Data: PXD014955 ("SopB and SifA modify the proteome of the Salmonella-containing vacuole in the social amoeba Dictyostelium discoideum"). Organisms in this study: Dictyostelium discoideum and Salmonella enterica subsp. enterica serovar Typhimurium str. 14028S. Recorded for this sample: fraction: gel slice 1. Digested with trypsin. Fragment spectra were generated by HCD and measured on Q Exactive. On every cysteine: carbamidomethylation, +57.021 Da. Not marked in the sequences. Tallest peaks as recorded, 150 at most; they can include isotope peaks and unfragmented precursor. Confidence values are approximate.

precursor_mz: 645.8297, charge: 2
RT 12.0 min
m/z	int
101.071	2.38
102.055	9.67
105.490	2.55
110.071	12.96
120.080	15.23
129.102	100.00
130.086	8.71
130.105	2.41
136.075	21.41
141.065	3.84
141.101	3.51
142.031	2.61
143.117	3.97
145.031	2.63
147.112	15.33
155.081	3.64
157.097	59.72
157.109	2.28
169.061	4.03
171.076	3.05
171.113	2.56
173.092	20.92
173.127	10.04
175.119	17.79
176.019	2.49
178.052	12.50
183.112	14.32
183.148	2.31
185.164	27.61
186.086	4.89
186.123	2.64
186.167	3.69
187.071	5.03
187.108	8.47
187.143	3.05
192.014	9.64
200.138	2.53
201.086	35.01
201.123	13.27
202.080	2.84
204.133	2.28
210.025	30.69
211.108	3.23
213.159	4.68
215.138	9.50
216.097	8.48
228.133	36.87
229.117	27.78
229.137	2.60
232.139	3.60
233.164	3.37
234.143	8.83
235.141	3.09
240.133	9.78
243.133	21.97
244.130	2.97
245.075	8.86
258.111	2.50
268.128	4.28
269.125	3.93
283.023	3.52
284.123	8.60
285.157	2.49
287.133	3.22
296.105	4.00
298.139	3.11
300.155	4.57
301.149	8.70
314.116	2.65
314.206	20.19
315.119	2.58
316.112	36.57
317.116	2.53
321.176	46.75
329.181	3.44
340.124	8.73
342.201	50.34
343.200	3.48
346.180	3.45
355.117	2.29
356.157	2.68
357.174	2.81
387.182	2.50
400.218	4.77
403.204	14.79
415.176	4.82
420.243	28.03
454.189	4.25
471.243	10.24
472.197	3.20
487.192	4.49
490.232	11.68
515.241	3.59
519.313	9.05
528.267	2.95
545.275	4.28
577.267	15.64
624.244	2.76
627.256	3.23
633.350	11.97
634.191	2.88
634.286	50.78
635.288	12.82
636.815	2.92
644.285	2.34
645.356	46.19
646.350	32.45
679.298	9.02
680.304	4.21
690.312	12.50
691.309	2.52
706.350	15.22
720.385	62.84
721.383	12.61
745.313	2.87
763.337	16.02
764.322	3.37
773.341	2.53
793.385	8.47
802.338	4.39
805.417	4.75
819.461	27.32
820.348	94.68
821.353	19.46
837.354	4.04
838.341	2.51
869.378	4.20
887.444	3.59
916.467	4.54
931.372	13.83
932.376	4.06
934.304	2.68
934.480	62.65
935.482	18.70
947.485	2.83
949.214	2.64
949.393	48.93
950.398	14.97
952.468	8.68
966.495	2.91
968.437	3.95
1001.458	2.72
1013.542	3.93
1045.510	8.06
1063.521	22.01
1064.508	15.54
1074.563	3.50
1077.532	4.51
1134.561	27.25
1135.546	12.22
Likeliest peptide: GVAEN(+0.98)VSNVVSSK
Est. probability: 99%
Molecular formula: C53H91N15O22; Precursor mass error: -1.1 ppm; Intensity explained: 37%; Bond coverage: 11 of 12; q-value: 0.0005; Protein match: Reticulon-like protein (rtnlc, Q54CA6); Residues: 50-62; Species: Dictyostelium discoideum; Observed mass: 1289.645 Da
Fragment assignments: a(2) = 129.10, y(7) = 720.39, y(9) = 934.48, b(2) = 157.10, y(3) = 321.18, b(3) = 228.13, int(AEN(+0.98)) = 316.11, y(4) = 420.24, y(8) = 819.46, y(11) = 1134.56, y(10) = 1063.52, y(9)+i = 935.48, y(1) = 147.11, y(7)+i = 721.38, y(6) = 633.35, imm E = 102.06, y(5) = 519.31, y(2) = 234.14, y(1)-17 = 130.09, int(VSN) = 301.15, b(10)-18 = 952.47, y(10)-18 = 1045.51, int(VSNV) = 400.22, int(VAE) = 300.16, y(9)-18 = 916.47, b(5)-18 = 454.19, a(4) = 329.18, b(5) = 472.20, b(4) = 357.17, b(3)+i = 229.14, a(3) = 200.14, int(AEN(+0.98))+i = 317.12, a(2)+i = 130.11